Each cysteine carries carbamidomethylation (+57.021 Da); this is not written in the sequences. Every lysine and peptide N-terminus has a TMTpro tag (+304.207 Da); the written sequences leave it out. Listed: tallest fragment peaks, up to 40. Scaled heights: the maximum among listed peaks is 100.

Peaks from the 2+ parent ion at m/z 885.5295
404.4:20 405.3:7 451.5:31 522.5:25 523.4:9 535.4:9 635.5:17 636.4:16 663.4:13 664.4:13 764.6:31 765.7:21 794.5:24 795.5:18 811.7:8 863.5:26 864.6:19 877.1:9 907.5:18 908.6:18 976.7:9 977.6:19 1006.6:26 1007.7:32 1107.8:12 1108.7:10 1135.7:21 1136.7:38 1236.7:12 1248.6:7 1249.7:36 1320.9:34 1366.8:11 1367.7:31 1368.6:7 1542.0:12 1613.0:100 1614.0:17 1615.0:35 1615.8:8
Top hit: VMQMLVELAK - 0.99
Elemental formula: C67[13C]14H142N14[15N]4O20S2
Monoisotopic mass: 1769.0440 Da
Error: +0.2 ppm
Matched intensity: 39%
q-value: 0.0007
Precursor neutral mass: 1769.044 Da
Peptide ends: one end was not made by the enzyme
Peak annotations:
404.4 20 b1
405.3 7 b1 iso1
451.5 31 y1
522.5 25 y2
523.4 9 y2 iso1
535.4 9 b2
635.5 17 y3 or a3
636.4 16 n/a
663.4 13 b3
664.4 13 n/a
764.6 31 y4
765.7 21 n/a
794.5 24 b4
795.5 18 n/a
811.7 8 n/a
863.5 26 y5
864.6 19 n/a
877.1 9 n/a
907.5 18 b5
908.6 18 n/a
976.7 9 y6
977.6 19 n/a
1006.6 26 b6
1007.7 32 n/a
1107.8 12 y7
1108.7 10 y7 iso1
1135.7 21 b7
1136.7 38 n/a
1236.7 12 n/a
1248.6 7 b8
1249.7 36 n/a
1320.9 34 n/a
1366.8 11 y9
1367.7 31 n/a
1368.6 7 n/a
1542.0 12 n/a
1613.0 100 n/a
1614.0 17 n/a
1615.0 35 n/a
1615.8 8 n/a

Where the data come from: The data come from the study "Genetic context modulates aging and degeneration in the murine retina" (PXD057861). The sample was obtained from Mus musculus. Conditions of this sample: material: retina; mixed conditions: nine mouse strains at 4, 12 and 18 months, both sexes, plus pooled carrier channel. The protease used was trypsin. The instrument in this experiment was Orbitrap Eclipse; ions were fragmented by CID. The fragment scans are low resolution (about ±0.5 m/z).